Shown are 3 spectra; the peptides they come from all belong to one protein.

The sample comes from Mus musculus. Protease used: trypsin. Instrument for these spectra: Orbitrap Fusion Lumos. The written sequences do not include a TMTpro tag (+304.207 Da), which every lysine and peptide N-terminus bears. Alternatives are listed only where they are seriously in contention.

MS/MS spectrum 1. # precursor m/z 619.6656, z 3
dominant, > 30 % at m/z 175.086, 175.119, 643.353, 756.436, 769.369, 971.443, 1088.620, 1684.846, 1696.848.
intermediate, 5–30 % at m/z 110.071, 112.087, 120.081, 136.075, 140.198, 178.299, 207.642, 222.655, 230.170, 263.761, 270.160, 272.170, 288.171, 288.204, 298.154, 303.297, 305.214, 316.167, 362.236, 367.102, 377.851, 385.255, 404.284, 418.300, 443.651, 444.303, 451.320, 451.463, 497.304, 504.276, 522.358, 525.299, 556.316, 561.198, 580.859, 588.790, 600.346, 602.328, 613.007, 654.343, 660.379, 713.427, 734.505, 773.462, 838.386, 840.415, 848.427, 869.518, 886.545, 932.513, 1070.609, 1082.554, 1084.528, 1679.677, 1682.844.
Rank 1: GYEDW[+15.9949]LLSEIRR [90%]
Fragment annotation: 175.119: y1, 444.303: y3, 222.655: y3(2+), 660.379: y5, 773.462: y6, 886.545: y7, 1088.620: y8, 602.328: y9(2+), 362.236: b1, 525.299: b2, 654.343: b3, 769.369: b4, 971.443: b5, 1084.528: b6, 556.316: y4-NH3, 643.353: y5-NH3, 756.436: y6-NH3, 869.518: y7-NH3, 1070.609: y8-H2O, 497.304: a2, 288.171: int W[+15.9949]L-CO, 316.167: int W[+15.9949]L, 112.087: imm. R-NH3, 136.075: imm. Y, 305.214: whole tag

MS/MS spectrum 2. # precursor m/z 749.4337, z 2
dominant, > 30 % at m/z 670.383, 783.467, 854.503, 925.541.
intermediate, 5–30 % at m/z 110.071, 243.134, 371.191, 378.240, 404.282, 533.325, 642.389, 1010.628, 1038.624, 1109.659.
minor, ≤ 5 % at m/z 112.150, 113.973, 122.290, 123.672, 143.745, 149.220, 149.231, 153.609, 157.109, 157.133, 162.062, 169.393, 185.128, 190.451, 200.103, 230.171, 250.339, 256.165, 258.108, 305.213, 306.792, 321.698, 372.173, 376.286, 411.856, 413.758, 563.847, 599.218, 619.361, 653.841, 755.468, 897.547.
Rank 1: VEHIAALAQEL [99%]
Fragment annotation: 404.282: b1, 533.325: b2, 670.383: b3, 783.467: b4, 854.503: b5, 925.541: b6, 1038.624: b7, 1109.659: b8, 619.361: b9(2+), 243.134: y2-H2O, 371.191: y3-H2O, 372.173: y3-NH3, 376.286: a1, 642.389: a3, 755.468: a4, 897.547: a6, 1010.628: a7, 157.133: int IA-CO, 185.128: int IA, 200.103: int AQ, 256.165: int IAA, 258.108: int QE, 110.071: imm. H, 305.213: whole tag

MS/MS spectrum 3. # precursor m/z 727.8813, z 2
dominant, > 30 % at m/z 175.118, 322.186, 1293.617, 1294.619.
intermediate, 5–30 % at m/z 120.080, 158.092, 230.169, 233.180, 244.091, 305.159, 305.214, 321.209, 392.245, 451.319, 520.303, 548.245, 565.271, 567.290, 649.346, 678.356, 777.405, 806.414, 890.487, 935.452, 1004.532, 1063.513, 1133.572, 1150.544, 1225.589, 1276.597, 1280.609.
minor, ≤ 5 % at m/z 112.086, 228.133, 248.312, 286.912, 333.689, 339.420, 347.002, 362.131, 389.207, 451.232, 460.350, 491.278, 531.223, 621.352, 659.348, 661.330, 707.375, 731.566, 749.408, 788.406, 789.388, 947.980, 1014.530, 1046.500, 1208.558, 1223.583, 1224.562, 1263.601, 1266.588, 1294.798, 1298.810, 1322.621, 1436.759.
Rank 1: SQEQLNEFR [99%]
Fragment annotation: 175.118: y1, 322.186: y2, 451.232: y3, 565.271: y4, 678.356: y5, 806.414: y6, 935.452: y7, 1063.513: y8, 392.245: b1, 520.303: b2, 649.346: b3, 777.405: b4, 890.487: b5, 1004.532: b6, 1133.572: b7, 158.092: y1-NH3, 305.159: y2-NH3, 548.245: y4-NH3, 661.330: y5-NH3, 788.406: y6-H2O, 789.388: y6-NH3, 621.352: a3, 749.408: a4, 228.133: int LN, 244.091: int NE, 112.086: imm. R-NH3, 120.080: imm. F, 305.214: whole tag

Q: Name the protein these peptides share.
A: Alpha-actinin-3 (Actn3, O88990).

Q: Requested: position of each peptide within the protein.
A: GYEDWLLSEIRR (390-401), VEHIAALAQEL (464-474), SQEQLNEFR (757-765).

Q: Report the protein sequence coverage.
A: 32 of the 900 residues, or 4%.